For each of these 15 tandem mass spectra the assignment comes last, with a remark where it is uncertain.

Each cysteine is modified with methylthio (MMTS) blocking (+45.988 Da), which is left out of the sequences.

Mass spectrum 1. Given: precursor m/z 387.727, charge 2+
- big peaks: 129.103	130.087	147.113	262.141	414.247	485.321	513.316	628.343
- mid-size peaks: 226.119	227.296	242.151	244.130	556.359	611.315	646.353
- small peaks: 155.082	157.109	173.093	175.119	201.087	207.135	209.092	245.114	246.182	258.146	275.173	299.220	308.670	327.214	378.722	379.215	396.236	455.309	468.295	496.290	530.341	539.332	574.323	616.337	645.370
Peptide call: RGISVDK, probability 55%
Interpreted peaks: y1-H2O (129.10) | y1-NH3 (130.09) | y1 (147.11) | y2-H2O (244.13) | y2-NH3 (245.11) | internal-GIS (258.15) | y2 (262.14) | a3 (299.22) | b3 (327.21) | prec-H2O++ (378.72) | prec-NH3++ (379.22) | b4-H2O (396.24) | b4 (414.25) | a5 (485.32) | b5-NH3 (496.29) | b5 (513.32) | b6-NH3 (611.32) | b6 (628.34)

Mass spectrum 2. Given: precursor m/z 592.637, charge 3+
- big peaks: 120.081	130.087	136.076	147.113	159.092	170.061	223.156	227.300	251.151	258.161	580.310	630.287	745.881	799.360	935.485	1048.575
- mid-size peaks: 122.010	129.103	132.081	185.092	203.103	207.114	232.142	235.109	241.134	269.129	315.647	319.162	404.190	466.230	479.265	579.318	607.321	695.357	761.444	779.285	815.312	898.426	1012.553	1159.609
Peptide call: WVTTEFGGHDIATTLK, probability 90%
Modified residues: none
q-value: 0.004
Interpreted peaks: imm(F) (120.08) | y1-H2O (129.10) | y1-NH3 (130.09) | y1 (147.11) | imm(W) (159.09) | a2 (258.16) | y11++ (580.31) | y13++ (695.36) | y14++ (745.88) | y7 (761.44) | y10 (1012.55) | y11 (1159.61)

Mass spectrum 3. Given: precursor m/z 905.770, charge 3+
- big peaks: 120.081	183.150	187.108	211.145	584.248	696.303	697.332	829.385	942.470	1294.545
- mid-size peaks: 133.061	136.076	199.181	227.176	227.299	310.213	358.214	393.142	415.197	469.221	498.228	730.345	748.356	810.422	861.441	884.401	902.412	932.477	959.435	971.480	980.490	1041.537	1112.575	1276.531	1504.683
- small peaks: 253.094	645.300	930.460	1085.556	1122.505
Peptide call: none found

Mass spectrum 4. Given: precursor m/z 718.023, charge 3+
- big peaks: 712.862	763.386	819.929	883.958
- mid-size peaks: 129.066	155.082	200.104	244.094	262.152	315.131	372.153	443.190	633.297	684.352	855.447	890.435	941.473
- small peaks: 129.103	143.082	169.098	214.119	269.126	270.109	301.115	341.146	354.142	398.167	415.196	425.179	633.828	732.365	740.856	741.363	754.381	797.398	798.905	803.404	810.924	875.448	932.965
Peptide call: no peptide assigned

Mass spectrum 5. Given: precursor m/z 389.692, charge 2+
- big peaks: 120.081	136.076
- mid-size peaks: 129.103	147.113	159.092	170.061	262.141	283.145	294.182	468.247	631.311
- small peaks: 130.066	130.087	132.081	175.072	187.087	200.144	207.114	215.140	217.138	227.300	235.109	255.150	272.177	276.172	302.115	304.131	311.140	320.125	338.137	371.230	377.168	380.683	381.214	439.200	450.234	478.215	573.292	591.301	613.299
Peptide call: no confident match

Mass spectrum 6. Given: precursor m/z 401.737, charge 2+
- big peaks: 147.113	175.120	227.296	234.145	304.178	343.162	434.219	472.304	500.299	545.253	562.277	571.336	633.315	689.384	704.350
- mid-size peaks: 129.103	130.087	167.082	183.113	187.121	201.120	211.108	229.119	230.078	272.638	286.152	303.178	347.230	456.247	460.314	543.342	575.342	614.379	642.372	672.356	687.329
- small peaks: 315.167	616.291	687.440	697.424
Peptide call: INDLISK, probability 95%
Modified residues: none
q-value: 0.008
Interpreted peaks: y1-H2O (129.10) | y1-NH3 (130.09) | y1 (147.11) | b2-NH3 (211.11) | y2 (234.15) | a3 (315.17) | b3 (343.16) | y3 (347.23) | b4 (456.25) | y4 (460.31) | y5 (575.34) | y6-NH3 (672.36) | y6 (689.38)

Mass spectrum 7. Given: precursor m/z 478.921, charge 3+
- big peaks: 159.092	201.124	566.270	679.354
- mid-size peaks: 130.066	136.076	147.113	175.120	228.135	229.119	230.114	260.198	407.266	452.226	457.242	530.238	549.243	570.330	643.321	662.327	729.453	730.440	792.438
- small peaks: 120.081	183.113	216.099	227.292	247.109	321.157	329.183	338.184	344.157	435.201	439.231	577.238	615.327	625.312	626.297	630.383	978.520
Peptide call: unidentified

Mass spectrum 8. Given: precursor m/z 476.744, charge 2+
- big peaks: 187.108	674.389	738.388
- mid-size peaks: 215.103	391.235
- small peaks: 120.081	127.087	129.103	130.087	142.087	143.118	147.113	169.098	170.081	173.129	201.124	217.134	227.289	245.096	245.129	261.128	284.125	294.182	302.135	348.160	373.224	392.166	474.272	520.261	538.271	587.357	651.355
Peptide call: no peptide assigned

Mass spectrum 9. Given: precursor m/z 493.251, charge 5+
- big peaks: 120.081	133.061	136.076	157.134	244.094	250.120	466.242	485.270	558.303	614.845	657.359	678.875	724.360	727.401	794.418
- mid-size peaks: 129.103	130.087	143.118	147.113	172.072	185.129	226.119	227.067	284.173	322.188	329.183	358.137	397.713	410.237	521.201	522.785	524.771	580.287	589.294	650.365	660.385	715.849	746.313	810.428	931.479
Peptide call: unknown

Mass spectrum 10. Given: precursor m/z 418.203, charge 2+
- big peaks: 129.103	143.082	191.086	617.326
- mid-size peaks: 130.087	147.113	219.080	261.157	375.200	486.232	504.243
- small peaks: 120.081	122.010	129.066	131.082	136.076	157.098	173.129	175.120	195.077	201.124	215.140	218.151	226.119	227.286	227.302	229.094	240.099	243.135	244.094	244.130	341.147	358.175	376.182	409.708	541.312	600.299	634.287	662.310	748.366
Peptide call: SMLENNK, probability 98%
Modified residues: none
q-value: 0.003
Interpreted peaks: y1-H2O (129.10) | y1-NH3 (130.09) | y1 (147.11) | a2 (191.09) | internal-LE-CO (215.14) | b2 (219.08) | internal-NN (229.09) | internal-LE (243.14) | internal-EN (244.09) | y2-NH3 (244.13) | y2 (261.16) | y3-NH3 (358.18) | y3 (375.20) | y4-H2O (486.23) | y4 (504.24) | y5-NH3 (600.30) | y5 (617.33) | y6 (748.37)

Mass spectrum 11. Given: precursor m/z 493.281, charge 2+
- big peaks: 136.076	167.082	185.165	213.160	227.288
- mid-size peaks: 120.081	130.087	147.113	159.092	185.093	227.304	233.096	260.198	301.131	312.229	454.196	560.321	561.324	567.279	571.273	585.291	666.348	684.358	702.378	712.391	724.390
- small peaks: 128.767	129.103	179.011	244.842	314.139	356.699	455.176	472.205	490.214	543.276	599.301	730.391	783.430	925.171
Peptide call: no confident match

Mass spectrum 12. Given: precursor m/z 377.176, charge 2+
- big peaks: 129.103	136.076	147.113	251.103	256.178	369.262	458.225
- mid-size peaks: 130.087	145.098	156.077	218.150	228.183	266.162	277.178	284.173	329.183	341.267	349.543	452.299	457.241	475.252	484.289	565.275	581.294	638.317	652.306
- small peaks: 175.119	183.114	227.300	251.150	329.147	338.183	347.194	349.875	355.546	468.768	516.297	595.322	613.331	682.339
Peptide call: unknown

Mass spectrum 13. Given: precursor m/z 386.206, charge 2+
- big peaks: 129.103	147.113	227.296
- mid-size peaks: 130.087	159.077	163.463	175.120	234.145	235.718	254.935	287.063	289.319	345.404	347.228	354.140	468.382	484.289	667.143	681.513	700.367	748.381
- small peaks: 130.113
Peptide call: ASEHLSK, probability 90%
Modified residues: none
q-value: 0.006
Interpreted peaks: y1-H2O (129.10) | y1-NH3 (130.09) | y1 (147.11) | b2 (159.08) | y2 (234.15) | y3 (347.23) | internal-SEH (354.14) | y4 (484.29) | y6 (700.37)

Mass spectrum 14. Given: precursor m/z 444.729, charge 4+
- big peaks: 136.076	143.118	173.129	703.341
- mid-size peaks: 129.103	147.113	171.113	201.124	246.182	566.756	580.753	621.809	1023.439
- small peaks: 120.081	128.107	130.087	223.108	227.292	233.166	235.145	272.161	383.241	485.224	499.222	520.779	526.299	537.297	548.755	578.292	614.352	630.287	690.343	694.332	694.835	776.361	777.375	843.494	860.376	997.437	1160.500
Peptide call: none found

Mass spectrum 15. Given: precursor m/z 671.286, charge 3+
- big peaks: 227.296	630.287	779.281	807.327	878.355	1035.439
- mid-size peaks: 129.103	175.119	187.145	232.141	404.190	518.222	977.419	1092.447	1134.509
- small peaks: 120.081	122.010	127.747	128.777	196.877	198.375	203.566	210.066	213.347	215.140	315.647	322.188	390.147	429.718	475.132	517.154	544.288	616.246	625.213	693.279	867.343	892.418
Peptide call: no reliable match

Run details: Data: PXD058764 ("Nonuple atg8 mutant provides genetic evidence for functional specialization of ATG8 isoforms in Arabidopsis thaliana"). The sample material stems from Arabidopsis thaliana. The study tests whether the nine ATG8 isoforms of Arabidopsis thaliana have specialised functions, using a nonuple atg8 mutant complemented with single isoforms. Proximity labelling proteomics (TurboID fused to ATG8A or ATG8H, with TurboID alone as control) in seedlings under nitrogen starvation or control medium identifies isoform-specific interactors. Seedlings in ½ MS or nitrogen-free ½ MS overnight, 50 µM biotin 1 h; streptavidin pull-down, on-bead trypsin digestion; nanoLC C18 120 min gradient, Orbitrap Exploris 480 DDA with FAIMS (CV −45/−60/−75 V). Sample conditions: strain: Col-0; material: seedlings, 7-day-old; extract: streptavidin pull-down of biotinylated proteins, on-bead trypsin digest. Cleaved with trypsin. Mass spectrometer Orbitrap Exploris 480, fragmentation HCD.